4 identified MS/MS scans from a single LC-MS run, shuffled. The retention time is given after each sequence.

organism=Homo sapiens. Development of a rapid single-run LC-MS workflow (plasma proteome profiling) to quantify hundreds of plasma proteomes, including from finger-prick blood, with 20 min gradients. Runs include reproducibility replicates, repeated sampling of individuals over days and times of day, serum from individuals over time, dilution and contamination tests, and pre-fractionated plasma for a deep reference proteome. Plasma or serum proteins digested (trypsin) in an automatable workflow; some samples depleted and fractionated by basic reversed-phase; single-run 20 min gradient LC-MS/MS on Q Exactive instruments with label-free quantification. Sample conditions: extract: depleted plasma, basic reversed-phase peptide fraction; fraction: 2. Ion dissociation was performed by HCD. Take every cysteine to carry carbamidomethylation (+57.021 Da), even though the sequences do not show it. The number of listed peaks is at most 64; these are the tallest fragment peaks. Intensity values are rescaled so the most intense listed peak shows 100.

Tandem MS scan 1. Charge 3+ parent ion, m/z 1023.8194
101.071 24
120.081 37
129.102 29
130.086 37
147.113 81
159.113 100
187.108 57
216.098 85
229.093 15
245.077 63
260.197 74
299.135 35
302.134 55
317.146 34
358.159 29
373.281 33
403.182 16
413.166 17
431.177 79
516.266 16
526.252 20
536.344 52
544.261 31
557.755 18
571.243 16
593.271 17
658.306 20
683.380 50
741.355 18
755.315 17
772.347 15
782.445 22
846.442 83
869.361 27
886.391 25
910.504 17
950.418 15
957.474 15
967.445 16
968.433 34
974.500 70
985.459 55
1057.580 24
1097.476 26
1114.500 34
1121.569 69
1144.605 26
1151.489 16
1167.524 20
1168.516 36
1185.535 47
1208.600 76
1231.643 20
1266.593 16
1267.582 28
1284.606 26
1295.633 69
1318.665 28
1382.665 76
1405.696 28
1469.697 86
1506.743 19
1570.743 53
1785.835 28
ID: SVDELNNNVEAVSQTSSSSFQYM[Oxidation]YLLK
Estimated probability: 99%
Fragment matches:
- imm(Q), 101.071
- imm(F), 120.081
- y(1)-H2O, 129.102
- y(1)-NH3, 130.086
- y(1), 147.113
- a(2), 159.113
- b(2), 187.108
- internal SQ, 216.098
- internal NN, 229.093
- internal DE, 245.077
- y(2), 260.197
- internal SQT-H2O, 299.135
- b(3), 302.134
- internal SQT, 317.146
- internal DEL, 358.159
- y(3), 373.281
- a(4), 403.182
- b(4)-H2O, 413.166
- b(4), 431.177
- a(5), 516.266
- b(5)-H2O, 526.252
- y(4), 536.344
- b(5), 544.261
- b(6), 658.306
- y(5), 683.380
- b(7)-NH3, 755.315
- b(7), 772.347
- y(6)-CH4SO, 782.445
- y(6), 846.442
- b(8)-NH3, 869.361
- b(8), 886.391
- y(7)-CH4SO, 910.504
- y(7)-NH3, 957.474
- b(9)-H2O, 967.445
- b(9)-NH3, 968.433
- y(7), 974.500
- b(9), 985.459
- b(10)-NH3, 1097.476
- b(10), 1114.500
- y(8), 1121.569
- y(9)-CH4SO, 1144.605
- b(11)-H2O, 1167.524
- b(11)-NH3, 1168.516
- b(11), 1185.535
- y(9), 1208.600
- b(12)-H2O, 1266.593
- b(12)-NH3, 1267.582
- b(12), 1284.606
- y(10), 1295.633
- y(11)-CH4SO, 1318.665
- y(11), 1382.665
- y(12)-CH4SO, 1405.696
- y(12), 1469.697
- y(13)-CH4SO, 1506.743
- y(13), 1570.743
- y(15), 1785.835
RT: 95.8 min

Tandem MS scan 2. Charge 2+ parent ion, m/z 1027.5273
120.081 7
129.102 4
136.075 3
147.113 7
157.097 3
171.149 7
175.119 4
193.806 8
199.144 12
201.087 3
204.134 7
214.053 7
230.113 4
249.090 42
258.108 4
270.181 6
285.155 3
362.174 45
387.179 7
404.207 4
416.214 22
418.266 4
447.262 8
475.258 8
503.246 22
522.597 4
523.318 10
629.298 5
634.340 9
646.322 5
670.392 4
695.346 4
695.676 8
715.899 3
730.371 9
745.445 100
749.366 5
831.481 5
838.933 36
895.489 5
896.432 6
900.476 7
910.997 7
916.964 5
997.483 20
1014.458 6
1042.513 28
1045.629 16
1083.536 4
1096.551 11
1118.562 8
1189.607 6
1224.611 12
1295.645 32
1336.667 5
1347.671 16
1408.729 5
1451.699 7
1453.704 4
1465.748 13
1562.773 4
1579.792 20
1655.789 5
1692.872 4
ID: TM[Oxidation]LINGIAQVTFDSETAVK
Estimated probability: 99%
Fragment matches:
- imm(F), 120.081
- y(1)-H2O, 129.102
- y(1), 147.113
- b(2), 249.090
- internal ING, 285.155
- b(3), 362.174
- y(4), 418.266
- a(4), 447.262
- b(4), 475.258
- b(6)-NH3, 629.298
- y(6), 634.340
- b(6), 646.322
- y(7), 749.366
- y(8), 896.432
- y(9), 997.483
- y(10), 1096.551
- y(11), 1224.611
- y(12), 1295.645
- y(13), 1408.729
- y(14), 1465.748
- y(15)-NH3, 1562.773
- y(15), 1579.792
- y(16), 1692.872
RT: 95.7 min

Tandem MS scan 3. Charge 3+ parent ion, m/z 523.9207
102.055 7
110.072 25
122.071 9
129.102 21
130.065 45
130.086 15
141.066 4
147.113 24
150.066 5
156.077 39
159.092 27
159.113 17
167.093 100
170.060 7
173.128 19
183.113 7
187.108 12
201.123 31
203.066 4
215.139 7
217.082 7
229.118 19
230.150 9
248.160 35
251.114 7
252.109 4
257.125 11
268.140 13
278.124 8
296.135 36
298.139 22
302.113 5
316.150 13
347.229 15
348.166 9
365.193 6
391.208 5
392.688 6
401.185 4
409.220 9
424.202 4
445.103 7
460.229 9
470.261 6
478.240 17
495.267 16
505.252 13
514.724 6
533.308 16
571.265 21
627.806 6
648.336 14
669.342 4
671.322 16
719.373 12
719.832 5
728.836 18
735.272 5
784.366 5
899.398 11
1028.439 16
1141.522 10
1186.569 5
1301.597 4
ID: IDSLLEN[Deamidated]DRQQTH
Estimated probability: 99%
Fragment matches:
- imm(E), 102.055
- imm(H), 110.072
- y(1), 156.077
- a(2), 201.123
- b(2), 229.118
- y(2), 257.125
- b(3)-H2O, 298.139
- b(3), 316.150
- y(6)^2, 392.688
- y(8)^2, 514.724
- y(9)^2, 571.265
- y(10)^2, 627.806
- y(5), 669.342
- y(11)^2, 671.322
- y(12)-H2O^2, 719.832
- y(12)^2, 728.836
- y(6), 784.366
- y(7), 899.398
- y(8), 1028.439
- y(9), 1141.522
RT: 51.5 min

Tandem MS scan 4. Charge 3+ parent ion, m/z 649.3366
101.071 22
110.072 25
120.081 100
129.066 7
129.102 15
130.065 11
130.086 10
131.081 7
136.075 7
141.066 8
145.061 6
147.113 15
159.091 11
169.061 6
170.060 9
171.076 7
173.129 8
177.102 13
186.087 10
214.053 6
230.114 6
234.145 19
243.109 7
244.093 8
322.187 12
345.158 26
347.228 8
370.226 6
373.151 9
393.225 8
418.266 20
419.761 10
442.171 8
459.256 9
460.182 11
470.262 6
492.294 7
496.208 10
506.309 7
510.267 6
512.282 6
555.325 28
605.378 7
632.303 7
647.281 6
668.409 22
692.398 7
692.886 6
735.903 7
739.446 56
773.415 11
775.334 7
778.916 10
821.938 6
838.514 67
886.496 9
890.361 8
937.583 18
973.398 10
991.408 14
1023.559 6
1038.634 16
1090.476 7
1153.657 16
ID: QGGFSSTQDTVVALHALSK
Estimated probability: 99%
Fragment matches:
- a(1), 101.071
- imm(H), 110.072
- imm(F), 120.081
- y(1)-H2O, 129.102
- y(1)-NH3, 130.086
- y(1), 147.113
- b(2)-NH3, 169.061
- b(2), 186.087
- internal TQ, 230.114
- y(2), 234.145
- b(3), 243.109
- internal QD, 244.093
- internal ALH, 322.187
- y(3), 347.228
- y(7)^2, 370.226
- b(4)-NH3, 373.151
- internal ALHA, 393.225
- y(4), 418.266
- y(8)^2, 419.761
- b(5)-NH3, 460.182
- y(5), 555.325
- b(7)-H2O, 647.281
- y(6), 668.409
- y(7), 739.446
- b(8)-H2O, 775.334
- y(15)^2, 778.916
- y(8), 838.514
- b(9)-H2O, 890.361
- y(9), 937.583
- b(10)-H2O, 991.408
- y(10), 1038.634
- b(11)-H2O, 1090.476
- y(11), 1153.657
RT: 83.0 min